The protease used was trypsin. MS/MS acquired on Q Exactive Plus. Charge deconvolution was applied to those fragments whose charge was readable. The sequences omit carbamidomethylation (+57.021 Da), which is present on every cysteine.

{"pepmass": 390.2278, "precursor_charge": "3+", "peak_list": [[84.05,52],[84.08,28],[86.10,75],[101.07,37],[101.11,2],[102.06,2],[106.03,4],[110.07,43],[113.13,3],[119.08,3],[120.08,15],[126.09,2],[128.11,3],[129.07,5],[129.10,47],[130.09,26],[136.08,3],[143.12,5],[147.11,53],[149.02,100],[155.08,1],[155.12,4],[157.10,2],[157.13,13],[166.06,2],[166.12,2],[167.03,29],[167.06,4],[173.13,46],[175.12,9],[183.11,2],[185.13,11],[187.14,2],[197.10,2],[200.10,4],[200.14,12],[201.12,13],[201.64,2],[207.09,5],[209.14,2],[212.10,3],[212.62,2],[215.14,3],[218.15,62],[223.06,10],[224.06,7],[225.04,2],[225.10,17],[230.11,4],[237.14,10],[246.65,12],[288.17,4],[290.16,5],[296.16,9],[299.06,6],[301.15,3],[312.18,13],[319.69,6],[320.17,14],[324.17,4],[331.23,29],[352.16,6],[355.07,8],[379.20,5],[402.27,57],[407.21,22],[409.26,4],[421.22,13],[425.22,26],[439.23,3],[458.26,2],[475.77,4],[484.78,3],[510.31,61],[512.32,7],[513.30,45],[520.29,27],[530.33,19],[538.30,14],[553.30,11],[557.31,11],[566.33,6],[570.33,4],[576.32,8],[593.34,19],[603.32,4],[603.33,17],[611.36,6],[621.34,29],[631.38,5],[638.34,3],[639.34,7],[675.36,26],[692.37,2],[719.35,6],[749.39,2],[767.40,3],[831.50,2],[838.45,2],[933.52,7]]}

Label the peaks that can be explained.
{"y1": 147.11, "y2": 218.15, "y3": 331.23, "y3++": 166.12, "y4": 402.27, "y4++": 201.64, "y5": 530.33, "y6": 631.38, "y8": 831.50, "y9++": 484.78, "b2": 201.12, "b4": 425.22, "b5": 538.30, "b6": 639.34, "b6++": 320.17, "b7": 767.40, "b8": 838.45, "y1-H2O": 129.10, "y1-NH3": 130.09, "y2-H2O": 200.14, "y5-NH3": 513.30, "y9-H2O++": 475.77, "b2-H2O": 183.11, "b4-H2O": 407.21, "b5-H2O": 520.29, "b6-H2O": 621.34, "b7-H2O": 749.39, "b9-H2O": 933.52, "a2": 173.13, "a5": 510.31, "a6": 611.36, "int(AL-CO)": 157.13, "int(AL)": 185.13, "int(LT-CO)": 187.14, "int(HS-CO)": 197.10, "int(QA)": 200.10, "int(HS-H2O)": 207.09, "int(VH-CO)": 209.14, "int(TQ-H2O)": 212.10, "int(LT)": 215.14, "int(HS)": 225.10, "int(TQ)": 230.11, "int(VH)": 237.14, "int(TQA)": 301.15, "int(VHS)": 324.17, "int(HSLT)": 439.23, "immonium Q-NH3": 84.05, "immonium K-NH3": 84.08, "immonium L/I": 86.10, "immonium Q": 101.07, "immonium K": 101.11, "immonium H": 110.07}

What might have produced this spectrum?
TVHSLTQALAK
Confidence: 99%
Close rivals: n/a

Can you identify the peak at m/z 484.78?
The m/z 484.78 peak is y9++, meaning the last 9 residues (HSLTQALAK), charge 2+.